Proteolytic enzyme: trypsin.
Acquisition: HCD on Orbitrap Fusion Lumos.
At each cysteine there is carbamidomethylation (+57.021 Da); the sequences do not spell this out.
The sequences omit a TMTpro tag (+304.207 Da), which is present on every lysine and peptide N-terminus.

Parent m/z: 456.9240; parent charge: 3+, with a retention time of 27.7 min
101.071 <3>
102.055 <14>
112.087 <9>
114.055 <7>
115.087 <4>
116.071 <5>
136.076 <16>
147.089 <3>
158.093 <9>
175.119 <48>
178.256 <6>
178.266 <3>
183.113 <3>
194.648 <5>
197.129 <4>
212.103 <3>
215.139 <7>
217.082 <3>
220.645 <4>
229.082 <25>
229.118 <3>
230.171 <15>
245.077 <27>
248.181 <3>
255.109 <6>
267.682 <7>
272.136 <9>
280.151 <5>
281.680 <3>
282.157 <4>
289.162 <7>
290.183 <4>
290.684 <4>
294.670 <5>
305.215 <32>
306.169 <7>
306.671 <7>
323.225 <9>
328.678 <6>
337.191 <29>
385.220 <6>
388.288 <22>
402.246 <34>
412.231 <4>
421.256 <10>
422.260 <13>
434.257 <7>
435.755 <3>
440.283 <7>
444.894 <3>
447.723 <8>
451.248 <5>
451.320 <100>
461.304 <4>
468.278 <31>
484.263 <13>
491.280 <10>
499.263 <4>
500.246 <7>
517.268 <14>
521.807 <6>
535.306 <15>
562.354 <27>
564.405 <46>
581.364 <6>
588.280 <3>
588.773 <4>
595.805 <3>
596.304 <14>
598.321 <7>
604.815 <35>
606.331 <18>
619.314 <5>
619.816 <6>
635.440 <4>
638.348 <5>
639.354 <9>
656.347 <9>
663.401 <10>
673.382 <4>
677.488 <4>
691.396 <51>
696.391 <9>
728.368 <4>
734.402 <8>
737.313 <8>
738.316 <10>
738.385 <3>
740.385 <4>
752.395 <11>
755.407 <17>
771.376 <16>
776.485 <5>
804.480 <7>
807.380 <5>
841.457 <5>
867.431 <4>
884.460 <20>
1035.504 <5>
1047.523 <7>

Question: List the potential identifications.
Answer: YLDRDLNR (confidence 0.99)

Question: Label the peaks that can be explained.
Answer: 175.119 [y1], 289.162 [y2], 402.246 [y3], 517.268 [y4], 673.382 [y5], 337.191 [y5^2], 451.248 [y7^2], 468.278 [b1], 581.364 [b2], 696.391 [b3], 484.263 [b5^2], 158.093 [y1-NH3], 272.136 [y2-NH3], 385.220 [y3-NH3], 499.263 [y4-H2O], 500.246 [y4-NH3], 656.347 [y5-NH3], 328.678 [y5-NH3^2], 771.376 [y6-NH3], 884.460 [y7-NH3], 440.283 [a1], 112.087 [R-NH3 immonium], 136.076 [Y immonium], 305.215 [cleaved tag]

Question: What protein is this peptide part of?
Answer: N-acyl-aromatic-L-amino acid amidohydrolase (carboxylate-forming) (Acy3, Q91XE4), residues 64 to 71.